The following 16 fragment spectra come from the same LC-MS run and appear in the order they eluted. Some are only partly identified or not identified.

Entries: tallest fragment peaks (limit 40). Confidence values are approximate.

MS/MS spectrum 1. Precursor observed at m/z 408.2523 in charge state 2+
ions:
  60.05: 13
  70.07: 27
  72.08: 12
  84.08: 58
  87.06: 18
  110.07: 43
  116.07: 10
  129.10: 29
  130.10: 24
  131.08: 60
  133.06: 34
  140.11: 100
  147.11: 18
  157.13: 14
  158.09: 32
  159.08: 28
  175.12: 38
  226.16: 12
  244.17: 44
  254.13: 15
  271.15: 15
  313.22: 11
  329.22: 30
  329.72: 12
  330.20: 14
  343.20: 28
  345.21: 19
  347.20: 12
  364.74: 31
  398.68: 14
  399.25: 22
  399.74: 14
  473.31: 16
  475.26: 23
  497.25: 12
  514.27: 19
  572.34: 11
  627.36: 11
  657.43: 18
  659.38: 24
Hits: {"SAK(prop)KTPK": 0.90}
Ions assigned:
60.05 → a1
70.07 → Imm-P
84.08 → Imm-K-NH3
129.10 → y1-H2O
131.08 → a2
147.11 → y1
159.08 → b2
226.16 → y2-H2O
244.17 → y2
343.20 → b3
345.21 → y3
364.74 → y6++
399.25 → precursor-H2O++
399.74 → precursor-NH3++
473.31 → y4
572.34 → b5
657.43 → y5

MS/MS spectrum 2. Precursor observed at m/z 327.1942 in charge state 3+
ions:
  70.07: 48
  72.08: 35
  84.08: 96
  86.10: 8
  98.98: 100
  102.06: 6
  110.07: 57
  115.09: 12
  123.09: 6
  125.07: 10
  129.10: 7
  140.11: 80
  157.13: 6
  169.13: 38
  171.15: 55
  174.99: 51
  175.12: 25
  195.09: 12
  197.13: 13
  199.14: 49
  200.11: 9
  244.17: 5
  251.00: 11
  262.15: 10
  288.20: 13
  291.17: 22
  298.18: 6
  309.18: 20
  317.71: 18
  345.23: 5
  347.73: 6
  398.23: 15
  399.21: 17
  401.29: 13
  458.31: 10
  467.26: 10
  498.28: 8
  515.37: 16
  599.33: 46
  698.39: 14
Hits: {"K(prop)PVTVHSR": 0.85}
Ions assigned:
70.07 → Imm-P
72.08 → Imm-V
110.07 → Imm-H
157.13 → a1
175.12 → y1
200.11 → y3++
262.15 → y2
398.23 → y7++
399.21 → y3
498.28 → y4
599.33 → y5
698.39 → y6

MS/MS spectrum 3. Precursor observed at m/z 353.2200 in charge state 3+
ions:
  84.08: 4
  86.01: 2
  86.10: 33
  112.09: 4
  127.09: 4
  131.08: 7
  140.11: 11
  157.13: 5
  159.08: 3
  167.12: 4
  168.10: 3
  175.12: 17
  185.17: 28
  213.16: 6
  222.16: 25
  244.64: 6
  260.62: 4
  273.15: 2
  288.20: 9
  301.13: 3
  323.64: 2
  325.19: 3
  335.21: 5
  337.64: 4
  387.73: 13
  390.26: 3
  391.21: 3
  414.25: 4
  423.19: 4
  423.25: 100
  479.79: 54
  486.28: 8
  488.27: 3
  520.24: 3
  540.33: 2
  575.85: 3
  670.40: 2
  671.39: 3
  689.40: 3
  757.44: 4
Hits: {"VLASK(prop)TARR": 0.90}
Ions assigned:
86.10 → Imm-L/I
112.09 → Imm-R-NH3
131.08 → int(AS-CO)
159.08 → int(AS)
175.12 → y1
185.17 → a2
213.16 → b2
387.73 → y6++
414.25 → y7-H2O++
423.25 → y7++
479.79 → y8++
486.28 → y4-NH3
670.40 → y5-NH3
757.44 → y6-NH3

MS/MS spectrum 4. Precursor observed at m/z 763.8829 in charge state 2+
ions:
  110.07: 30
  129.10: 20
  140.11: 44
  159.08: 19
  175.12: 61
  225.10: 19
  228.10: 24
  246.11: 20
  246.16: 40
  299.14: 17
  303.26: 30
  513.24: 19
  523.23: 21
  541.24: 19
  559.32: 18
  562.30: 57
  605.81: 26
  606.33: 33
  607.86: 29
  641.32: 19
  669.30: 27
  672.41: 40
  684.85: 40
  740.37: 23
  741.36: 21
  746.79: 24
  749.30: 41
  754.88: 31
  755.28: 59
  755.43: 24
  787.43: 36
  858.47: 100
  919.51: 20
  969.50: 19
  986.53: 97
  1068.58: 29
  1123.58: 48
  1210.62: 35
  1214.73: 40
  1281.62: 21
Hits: {"SASASHQADIK(prop)EAR": 0.90}
Ions assigned:
110.07 → Imm-H
159.08 → b2
175.12 → y1
225.10 → int(SH)
228.10 → b3-H2O
246.11 → b3
246.16 → y2
299.14 → b4-H2O
513.24 → a6
523.23 → b6-H2O
541.24 → b6
559.32 → y4
562.30 → y9++
605.81 → y10++
669.30 → b7
672.41 → y5
684.85 → y12++
754.88 → precursor-H2O++
787.43 → y6
858.47 → y7
969.50 → y8-NH3
986.53 → y8
1123.58 → y9
1210.62 → y10
1281.62 → b12

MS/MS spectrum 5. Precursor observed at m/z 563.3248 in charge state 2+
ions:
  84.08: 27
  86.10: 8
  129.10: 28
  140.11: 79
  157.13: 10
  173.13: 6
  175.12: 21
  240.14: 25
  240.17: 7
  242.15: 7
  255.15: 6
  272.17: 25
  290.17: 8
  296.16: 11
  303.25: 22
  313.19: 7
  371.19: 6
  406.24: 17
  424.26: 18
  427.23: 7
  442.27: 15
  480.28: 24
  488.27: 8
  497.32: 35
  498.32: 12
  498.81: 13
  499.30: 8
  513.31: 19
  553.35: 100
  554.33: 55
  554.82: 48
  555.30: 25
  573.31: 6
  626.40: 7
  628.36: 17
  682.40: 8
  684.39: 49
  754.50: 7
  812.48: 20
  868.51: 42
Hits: {"EKK(prop)MPK(prop)PR": 0.80, "EK(prop)KMPK(prop)PR": 0.10}
Localization is not certain.
Ions assigned, assuming the first:
84.08 → Imm-K-NH3
175.12 → y1
240.14 → b2-H2O
255.15 → y2-NH3
272.17 → y2
424.26 → b3-H2O
442.27 → b3
498.81 → y7++
553.35 → y4
554.33 → precursor-H2O++
555.30 → b4-H2O
573.31 → b4
684.39 → y5
868.51 → y6

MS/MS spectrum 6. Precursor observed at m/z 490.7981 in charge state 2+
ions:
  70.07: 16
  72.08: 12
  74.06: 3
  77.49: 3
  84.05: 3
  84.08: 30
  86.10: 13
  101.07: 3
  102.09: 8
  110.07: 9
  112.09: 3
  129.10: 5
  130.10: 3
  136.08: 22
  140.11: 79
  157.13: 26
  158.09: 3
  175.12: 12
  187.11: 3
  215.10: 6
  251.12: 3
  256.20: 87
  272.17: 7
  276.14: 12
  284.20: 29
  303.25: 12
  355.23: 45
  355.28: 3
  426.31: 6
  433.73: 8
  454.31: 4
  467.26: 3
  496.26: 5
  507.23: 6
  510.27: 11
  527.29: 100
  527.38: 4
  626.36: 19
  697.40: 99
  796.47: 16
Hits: {"K(prop)VAVPGPTR": 0.90}
Ions assigned:
70.07 → Imm-P
72.08 → Imm-V
74.06 → Imm-T
112.09 → Imm-R-NH3
157.13 → a1
158.09 → y1-NH3
175.12 → y1
256.20 → a2
284.20 → b2
355.23 → b3
426.31 → a4
454.31 → b4
510.27 → y5-NH3
527.29 → y5
626.36 → y6
697.40 → y7
796.47 → y8

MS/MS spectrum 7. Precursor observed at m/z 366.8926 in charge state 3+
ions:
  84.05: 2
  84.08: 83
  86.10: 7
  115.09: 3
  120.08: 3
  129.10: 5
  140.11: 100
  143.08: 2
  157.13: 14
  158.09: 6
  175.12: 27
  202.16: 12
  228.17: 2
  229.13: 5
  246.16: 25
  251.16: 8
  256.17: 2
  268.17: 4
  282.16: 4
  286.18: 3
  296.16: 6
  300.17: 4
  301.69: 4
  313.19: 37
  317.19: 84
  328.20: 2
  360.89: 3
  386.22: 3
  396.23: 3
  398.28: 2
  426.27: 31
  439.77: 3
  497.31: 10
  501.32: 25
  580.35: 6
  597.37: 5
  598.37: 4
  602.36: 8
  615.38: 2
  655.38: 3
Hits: {"K(prop)QLATK(prop)AAR": 0.85}
Ions assigned:
84.05 → Imm-Q-NH3
86.10 → Imm-L/I
115.09 → int(AA-CO)
143.08 → int(AA)
157.13 → a1
158.09 → y1-NH3
175.12 → y1
228.17 → int(K(prop)A-CO)
229.13 → y2-NH3
246.16 → y2
251.16 → y4++
256.17 → int(K(prop)A)
268.17 → int(TK(prop)-H2O)
286.18 → int(TK(prop))
296.16 → b2-NH3
300.17 → y3-NH3
301.69 → y5++
313.19 → b2
317.19 → y3
328.20 → y6-H2O++
360.89 → precursor-H2O+++
398.28 → a3
426.27 → b3
497.31 → b4
501.32 → y4
580.35 → b5-H2O
602.36 → y5

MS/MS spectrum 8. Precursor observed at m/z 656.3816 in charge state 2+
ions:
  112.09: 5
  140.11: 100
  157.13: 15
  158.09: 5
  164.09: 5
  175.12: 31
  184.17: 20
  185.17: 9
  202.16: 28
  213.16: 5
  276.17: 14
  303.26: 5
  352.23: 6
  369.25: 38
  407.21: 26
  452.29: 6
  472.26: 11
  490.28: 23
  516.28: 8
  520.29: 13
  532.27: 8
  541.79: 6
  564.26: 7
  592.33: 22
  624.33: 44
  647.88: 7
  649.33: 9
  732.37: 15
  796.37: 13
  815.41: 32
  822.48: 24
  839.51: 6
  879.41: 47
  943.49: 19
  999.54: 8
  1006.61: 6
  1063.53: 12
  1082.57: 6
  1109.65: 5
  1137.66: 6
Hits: {"LVRPK(prop)GDK(prop)MR": 0.90}
Ions assigned:
112.09 → Imm-R-NH3
158.09 → y1-NH3
175.12 → y1
185.17 → a2
213.16 → b2
472.26 → y7++
490.28 → y3
541.79 → y8-NH3++
647.88 → precursor-NH3++
822.48 → b7
1006.61 → b8
1082.57 → y8-NH3
1109.65 → a9
1137.66 → b9

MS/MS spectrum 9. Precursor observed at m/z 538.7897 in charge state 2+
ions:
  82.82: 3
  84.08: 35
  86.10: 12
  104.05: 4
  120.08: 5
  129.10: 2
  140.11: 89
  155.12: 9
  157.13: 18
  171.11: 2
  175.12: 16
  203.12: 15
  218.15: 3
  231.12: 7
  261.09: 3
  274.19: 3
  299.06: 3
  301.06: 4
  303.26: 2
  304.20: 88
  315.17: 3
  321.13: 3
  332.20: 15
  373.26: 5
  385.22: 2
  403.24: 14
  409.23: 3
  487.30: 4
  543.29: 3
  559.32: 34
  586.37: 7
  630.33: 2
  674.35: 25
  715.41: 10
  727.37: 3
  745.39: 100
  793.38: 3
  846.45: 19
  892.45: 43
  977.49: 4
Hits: {"K(prop)FADGEVVR": 0.90}
Ions assigned:
120.08 → Imm-F
157.13 → a1
175.12 → y1
274.19 → y2
304.20 → a2
315.17 → b2-NH3
332.20 → b2
373.26 → y3
385.22 → b3-H2O
403.24 → b3
559.32 → y5
674.35 → y6
727.37 → y7-H2O
745.39 → y7
892.45 → y8

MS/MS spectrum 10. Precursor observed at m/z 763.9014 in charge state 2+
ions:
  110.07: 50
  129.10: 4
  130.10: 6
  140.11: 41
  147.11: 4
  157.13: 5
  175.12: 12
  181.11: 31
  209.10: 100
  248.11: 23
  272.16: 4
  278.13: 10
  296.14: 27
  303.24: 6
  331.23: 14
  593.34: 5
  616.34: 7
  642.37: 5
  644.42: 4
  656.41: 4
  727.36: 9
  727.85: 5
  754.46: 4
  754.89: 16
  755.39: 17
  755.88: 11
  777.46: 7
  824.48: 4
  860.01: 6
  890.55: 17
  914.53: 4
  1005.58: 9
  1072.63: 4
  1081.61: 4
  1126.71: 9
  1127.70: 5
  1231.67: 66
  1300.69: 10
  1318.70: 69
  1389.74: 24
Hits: {"HASPEDIK(prop)K(prop)AYR": 0.90}
Ions assigned:
110.07 → Imm-H
175.12 → y1
181.11 → a2
209.10 → b2
278.13 → b3-H2O
296.14 → b3
593.34 → y4
616.34 → y9++
754.89 → precursor-H2O++
755.39 → precursor-NH3++
777.46 → y5
890.55 → y6
1005.58 → y7
1231.67 → y9
1300.69 → y10-H2O
1318.70 → y10
1389.74 → y11

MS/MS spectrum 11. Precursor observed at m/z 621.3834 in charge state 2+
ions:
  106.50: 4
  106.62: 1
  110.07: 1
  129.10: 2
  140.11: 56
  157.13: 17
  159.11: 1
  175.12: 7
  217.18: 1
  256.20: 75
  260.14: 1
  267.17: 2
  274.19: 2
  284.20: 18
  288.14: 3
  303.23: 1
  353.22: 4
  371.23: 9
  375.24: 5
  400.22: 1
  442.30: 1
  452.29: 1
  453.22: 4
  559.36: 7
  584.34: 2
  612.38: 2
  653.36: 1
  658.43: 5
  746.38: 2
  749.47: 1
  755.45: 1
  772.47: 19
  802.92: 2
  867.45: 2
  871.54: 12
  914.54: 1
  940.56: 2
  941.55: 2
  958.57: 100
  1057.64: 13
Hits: {"K(prop)VSVNVK(prop)TVR": 0.85, "(prop)-KVSVNVK(prop)TVR": 0.05}
Localization is not certain.
Ions assigned, assuming the first:
157.13 → a1
175.12 → y1
256.20 → a2
267.17 → b2-NH3
274.19 → y2
284.20 → b2
353.22 → b3-H2O
371.23 → b3
375.24 → y3
400.22 → int(VSVN)
452.29 → b4-H2O
559.36 → y4
584.34 → b5
612.38 → precursor-H2O++
658.43 → y5
772.47 → y6
871.54 → y7
940.56 → y8-H2O
941.55 → y8-NH3
958.57 → y8
1057.64 → y9

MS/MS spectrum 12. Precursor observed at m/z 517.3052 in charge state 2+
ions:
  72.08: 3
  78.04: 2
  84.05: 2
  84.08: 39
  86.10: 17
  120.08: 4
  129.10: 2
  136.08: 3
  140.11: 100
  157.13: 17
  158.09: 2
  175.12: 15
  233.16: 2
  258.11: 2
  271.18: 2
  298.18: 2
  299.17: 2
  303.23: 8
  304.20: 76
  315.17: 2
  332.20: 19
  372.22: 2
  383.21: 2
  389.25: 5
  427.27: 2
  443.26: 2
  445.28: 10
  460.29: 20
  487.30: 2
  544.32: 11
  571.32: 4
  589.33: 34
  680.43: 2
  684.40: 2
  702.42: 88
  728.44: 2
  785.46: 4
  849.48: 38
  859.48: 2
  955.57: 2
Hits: {"K(prop)FLEATLR": 0.80, "(prop)-KFLEATLR": 0.10}
Localization is not certain.
Ions assigned, assuming the first:
84.05 → Imm-E-H2O
86.10 → Imm-L/I
120.08 → Imm-F
157.13 → a1
158.09 → y1-NH3
175.12 → y1
271.18 → y2-NH3
304.20 → a2
315.17 → b2-NH3
332.20 → b2
372.22 → y3-NH3
389.25 → y3
427.27 → b3-H2O
443.26 → y4-NH3
445.28 → b3
460.29 → y4
571.32 → y5-H2O
589.33 → y5
684.40 → y6-H2O
702.42 → y6
849.48 → y7

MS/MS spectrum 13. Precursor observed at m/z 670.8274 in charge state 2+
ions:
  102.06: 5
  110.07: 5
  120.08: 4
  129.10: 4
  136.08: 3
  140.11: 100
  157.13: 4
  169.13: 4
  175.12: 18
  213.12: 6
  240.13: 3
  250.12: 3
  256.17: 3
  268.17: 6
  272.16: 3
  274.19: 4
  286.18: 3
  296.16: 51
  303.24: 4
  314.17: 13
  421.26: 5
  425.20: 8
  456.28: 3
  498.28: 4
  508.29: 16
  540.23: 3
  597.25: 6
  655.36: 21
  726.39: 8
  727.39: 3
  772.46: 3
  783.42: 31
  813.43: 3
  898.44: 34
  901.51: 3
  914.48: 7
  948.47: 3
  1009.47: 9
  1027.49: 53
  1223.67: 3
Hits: {"EK(prop)EDGAFSFVR": 0.90}
Ions assigned:
102.06 → a1
120.08 → Imm-F
175.12 → y1
274.19 → y2
286.18 → a2
296.16 → b2-H2O
314.17 → b2
421.26 → y3
425.20 → b3-H2O
508.29 → y4
540.23 → b4-H2O
597.25 → b5-H2O
655.36 → y5
726.39 → y6
783.42 → y7
898.44 → y8
1009.47 → y9-H2O
1027.49 → y9

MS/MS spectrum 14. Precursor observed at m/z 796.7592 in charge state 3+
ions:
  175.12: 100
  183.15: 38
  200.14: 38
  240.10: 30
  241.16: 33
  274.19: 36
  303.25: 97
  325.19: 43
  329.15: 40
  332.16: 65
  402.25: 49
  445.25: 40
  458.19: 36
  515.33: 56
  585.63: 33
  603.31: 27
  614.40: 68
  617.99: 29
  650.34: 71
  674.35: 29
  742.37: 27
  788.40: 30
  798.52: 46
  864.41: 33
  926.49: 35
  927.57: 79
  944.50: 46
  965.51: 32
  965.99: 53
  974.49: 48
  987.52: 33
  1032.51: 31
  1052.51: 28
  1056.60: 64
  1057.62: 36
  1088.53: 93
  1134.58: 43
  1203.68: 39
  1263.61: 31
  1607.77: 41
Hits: {"FRPEETK(prop)SGPFEEK(prop)VIQVR": 0.90}
Ions assigned:
175.12 → y1
274.19 → y2
402.25 → y3
515.33 → y4
614.40 → y5
798.52 → y6
926.49 → b7-H2O
927.57 → y7
944.50 → b7
1056.60 → y8
1088.53 → b9
1203.68 → y9

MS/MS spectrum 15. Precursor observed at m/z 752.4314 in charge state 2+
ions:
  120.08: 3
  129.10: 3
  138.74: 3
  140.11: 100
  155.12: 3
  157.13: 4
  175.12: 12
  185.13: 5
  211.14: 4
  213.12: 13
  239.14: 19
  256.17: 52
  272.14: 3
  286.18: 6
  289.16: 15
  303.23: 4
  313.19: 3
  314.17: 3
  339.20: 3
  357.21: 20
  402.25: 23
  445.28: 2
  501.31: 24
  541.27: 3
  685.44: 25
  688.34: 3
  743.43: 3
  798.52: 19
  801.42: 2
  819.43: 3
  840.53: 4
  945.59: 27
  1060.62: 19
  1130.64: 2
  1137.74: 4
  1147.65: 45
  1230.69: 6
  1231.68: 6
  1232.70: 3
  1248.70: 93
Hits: {"AK(prop)TSDFLK(prop)VLNR": 0.90}
Ions assigned:
120.08 → Imm-F
175.12 → y1
239.14 → b2-NH3
256.17 → b2
272.14 → y2-NH3
286.18 → int(K(prop)T)
289.16 → y2
339.20 → b3-H2O
357.21 → b3
402.25 → y3
445.28 → int(FLK(prop))
501.31 → y4
541.27 → b5-H2O
685.44 → y5
688.34 → b6-H2O
743.43 → precursor-H2O++
798.52 → y6
801.42 → b7-H2O
819.43 → b7
945.59 → y7
1060.62 → y8
1147.65 → y9
1230.69 → y10-H2O
1231.68 → y10-NH3
1248.70 → y10

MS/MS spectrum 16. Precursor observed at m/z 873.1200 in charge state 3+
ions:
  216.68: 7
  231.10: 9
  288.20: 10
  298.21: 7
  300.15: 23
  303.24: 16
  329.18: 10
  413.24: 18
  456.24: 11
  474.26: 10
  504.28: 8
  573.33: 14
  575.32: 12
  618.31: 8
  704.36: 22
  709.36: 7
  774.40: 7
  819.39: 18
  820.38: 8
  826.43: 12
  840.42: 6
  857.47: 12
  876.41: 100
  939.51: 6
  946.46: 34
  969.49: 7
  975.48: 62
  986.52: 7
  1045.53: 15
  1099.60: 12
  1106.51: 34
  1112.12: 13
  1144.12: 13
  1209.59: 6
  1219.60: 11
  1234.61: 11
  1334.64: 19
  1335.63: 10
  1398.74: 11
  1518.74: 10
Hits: {"STTK(prop)VGNIEIK(prop)DLMVGDEASELR": 0.85}
Ions assigned:
288.20 → y2
298.21 → int(IK(prop))
300.15 → int(K(prop)D)
413.24 → int(IK(prop)D)
456.24 → b4-H2O
474.26 → b4
504.28 → y4
573.33 → b5
575.32 → y5
704.36 → y6
819.39 → y7
857.47 → b8
876.41 → y8
969.49 → b9-NH3
975.48 → y9
986.52 → b9
1099.60 → b10
1106.51 → y10
1219.60 → y11
1334.64 → y12
1398.74 → b12
1518.74 → y13

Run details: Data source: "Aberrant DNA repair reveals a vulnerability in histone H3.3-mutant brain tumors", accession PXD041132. Sample from Homo sapiens. The digesting enzyme was trypsin. Instrument: Q Exactive HF; fragmentation: HCD.